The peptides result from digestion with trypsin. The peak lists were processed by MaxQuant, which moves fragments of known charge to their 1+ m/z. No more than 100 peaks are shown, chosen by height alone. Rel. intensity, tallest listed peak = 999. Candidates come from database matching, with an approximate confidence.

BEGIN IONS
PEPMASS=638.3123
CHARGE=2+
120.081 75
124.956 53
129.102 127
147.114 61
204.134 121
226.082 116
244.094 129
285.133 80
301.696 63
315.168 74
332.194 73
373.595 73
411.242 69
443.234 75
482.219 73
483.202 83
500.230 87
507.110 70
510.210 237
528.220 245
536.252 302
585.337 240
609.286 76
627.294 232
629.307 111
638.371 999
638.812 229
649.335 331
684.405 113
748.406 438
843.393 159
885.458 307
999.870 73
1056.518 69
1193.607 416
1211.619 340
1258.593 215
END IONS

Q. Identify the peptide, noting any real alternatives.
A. ENFHVLGM[Oxidation]QGK, 0.99

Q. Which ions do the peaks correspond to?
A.
  120.081 immonium F
  129.102 y1-H2O
  147.114 y1
  204.134 y2
  226.082 b2-H2O
  244.094 b2
  285.133 int FH
  315.168 y3-NH3
  332.194 y3
  443.234 y8^2
  500.230 a4
  510.210 b4-H2O
  528.220 b4
  536.252 y5
  585.337 y6-CH4SO
  609.286 b5-H2O
  627.294 b5
  629.307 parent-H2O^2
  649.335 y6
  684.405 y7-CH4SO
  748.406 y7
  885.458 y8

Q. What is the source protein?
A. Transcription elongation factor SPT5 (LOC118273716, A0A2H1V6P2, Spodoptera frugiperda), residues 616 to 626 (not unique: other genes encoding it, 1).